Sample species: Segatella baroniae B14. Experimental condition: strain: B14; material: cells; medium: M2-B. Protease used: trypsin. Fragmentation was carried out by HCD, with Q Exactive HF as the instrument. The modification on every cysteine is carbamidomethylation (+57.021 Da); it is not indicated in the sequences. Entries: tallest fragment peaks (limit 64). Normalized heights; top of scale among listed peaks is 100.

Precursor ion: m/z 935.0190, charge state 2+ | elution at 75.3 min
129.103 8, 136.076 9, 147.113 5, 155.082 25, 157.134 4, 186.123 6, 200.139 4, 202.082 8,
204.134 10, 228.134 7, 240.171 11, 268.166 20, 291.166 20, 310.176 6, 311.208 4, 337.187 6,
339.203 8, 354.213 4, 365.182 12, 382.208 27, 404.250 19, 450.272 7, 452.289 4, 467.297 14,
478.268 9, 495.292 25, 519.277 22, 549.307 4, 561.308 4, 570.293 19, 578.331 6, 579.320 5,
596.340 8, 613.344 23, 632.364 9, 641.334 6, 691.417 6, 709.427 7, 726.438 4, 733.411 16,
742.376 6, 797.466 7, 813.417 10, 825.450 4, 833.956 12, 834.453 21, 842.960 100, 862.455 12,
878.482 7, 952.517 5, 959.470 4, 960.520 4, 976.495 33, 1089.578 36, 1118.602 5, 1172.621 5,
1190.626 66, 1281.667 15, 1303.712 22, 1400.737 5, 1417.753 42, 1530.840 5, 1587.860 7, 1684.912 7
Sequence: LAPGINLTLNETIDLSGK
Estimated probability: 99%
Elemental formula: C82H141N21O28
Mass error: -1.1 ppm
Bonds covered: 17 of 17
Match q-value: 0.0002
From protein: Putative lipoprotein (PBR_1569, D8DU09)
Organism: Segatella baroniae
Neutral mass: 1868.023 Da
Stretches of unproven order: none
Explained peaks: y1-H2O (129.103), y1 (147.113), int PG (155.082), a2 (157.134), y2-H2O (186.123), int IN-CO (200.139), y2 (204.134), int IN (228.134), int PGI (268.166), y3 (291.166), a4 (311.208), b4 (339.203), int PGIN (382.208), y4 (404.250), b5 (452.289), int PGINL (495.292), y5 (519.277), b6-NH3 (549.307), int PGINLT (596.340), y6 (632.364), y7 (733.411), y16-H2O(2+) (833.956), y16-NH3(2+) (834.453), y16(2+) (842.960), y8 (862.455), y17(2+) (878.482), y9-NH3 (959.470), y9 (976.495), y10 (1089.578), y11-H2O (1172.621), y11 (1190.626), y12 (1303.712), y13-NH3 (1400.737), y13 (1417.753), y14 (1530.840), y15 (1587.860), y16 (1684.912)
Probably mixed in: SNIDADKYFSTADGFENLATAPYYK, 3+, precursor 934.44. Ions: b2 (202.082), y2 (310.176), y4 (570.293), y5 (641.334), y6 (742.376), y7 (813.417)